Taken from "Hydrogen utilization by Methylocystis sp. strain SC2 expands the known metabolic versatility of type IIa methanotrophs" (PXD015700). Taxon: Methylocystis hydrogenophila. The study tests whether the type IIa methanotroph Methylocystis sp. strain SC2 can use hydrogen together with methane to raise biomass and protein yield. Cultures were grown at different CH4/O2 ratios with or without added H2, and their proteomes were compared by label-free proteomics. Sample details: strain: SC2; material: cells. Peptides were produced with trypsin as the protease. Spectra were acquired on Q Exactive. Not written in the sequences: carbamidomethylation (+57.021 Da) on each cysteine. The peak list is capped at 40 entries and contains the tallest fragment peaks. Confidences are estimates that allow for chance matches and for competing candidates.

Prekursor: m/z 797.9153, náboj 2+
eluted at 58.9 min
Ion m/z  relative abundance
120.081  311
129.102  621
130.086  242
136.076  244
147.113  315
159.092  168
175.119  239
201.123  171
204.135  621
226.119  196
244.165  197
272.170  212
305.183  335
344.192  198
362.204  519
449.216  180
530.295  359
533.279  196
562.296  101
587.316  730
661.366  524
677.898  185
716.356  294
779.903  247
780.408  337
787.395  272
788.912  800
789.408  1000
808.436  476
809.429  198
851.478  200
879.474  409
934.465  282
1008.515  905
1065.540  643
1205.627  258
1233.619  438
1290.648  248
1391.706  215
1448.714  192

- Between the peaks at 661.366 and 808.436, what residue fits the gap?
  Gap of 147.070 observed, consistent with residue mass 147.068 for phenylalanine (F).

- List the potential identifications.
  1) RYELVFAEGPAGTGK (confidence 0.99)

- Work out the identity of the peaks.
  147.113 -> y1; 204.135 -> y2; 305.183 -> y3; 362.204 -> y4; 530.295 -> y6; 587.316 -> y7; 716.356 -> y8; 787.395 -> y9; 934.465 -> y10; 449.216 -> b3; 562.296 -> b4; 661.366 -> b5; 808.436 -> b6; 879.474 -> b7; 1008.515 -> b8; 1065.540 -> b9; 1233.619 -> b11; 1290.648 -> b12; 1391.706 -> b13; 1448.714 -> b14; 129.102 -> y1-H2O; 130.086 -> y1-NH3; 344.192 -> y4-H2O; 851.478 -> a7; 1205.627 -> a11; 788.912 -> precursor-H2O++; 789.408 -> precursor-NH3++; 226.119 -> int. GPA; 120.081 -> imm F; 136.076 -> imm Y

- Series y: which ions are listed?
  y1, y2, y3, y4, y6, y7, y8, y9 and y10.

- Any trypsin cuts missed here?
  Yes, 1: after R1.

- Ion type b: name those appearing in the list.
  b3, b4, b5, b6, b7, b8, b9, b11, b12, b13 and b14.